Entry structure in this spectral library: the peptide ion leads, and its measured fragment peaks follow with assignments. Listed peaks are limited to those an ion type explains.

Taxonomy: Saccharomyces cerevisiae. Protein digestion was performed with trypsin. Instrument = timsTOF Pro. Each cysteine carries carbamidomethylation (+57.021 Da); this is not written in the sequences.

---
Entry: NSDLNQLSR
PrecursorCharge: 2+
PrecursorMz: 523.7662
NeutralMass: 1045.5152
mz: [1046.5204, 932.4812, 845.4478, 730.4166, 617.3317, 514.7582, 503.2871]
intensity: [60, 32, 53, 67, 100, 21, 18]
ann: ["parent", "y8", "y7", "y6", "y5", "parent-H2O(2+)", "y4"]
Estimated confidence: 0.99